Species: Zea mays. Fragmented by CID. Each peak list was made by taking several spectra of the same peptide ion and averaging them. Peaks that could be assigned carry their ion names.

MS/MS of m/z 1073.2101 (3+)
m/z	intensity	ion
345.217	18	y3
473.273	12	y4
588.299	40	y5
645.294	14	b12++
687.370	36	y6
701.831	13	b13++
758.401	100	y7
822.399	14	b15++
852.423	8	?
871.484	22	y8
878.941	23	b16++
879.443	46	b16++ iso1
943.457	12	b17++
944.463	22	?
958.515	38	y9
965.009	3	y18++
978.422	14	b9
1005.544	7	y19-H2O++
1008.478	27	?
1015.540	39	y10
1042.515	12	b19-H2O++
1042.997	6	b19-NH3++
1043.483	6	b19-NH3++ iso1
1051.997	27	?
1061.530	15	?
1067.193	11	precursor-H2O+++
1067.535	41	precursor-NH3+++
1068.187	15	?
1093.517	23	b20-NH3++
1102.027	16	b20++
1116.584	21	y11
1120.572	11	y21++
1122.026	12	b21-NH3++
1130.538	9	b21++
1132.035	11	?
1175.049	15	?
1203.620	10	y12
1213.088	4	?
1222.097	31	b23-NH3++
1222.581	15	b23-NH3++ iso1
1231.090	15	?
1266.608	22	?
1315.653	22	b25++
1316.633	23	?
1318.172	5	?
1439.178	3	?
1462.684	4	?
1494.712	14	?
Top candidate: IHGNC[Carbamidomethyl]PGELPDVILQLEESTGSIAVDQIGR - near certain, 99%
Modified residues: carbamidomethylation on C5
Elemental formula: C137H225N39O48S
Residues the ladder does not order: I1-L9, P10-V12, L14-Q15, I28-R30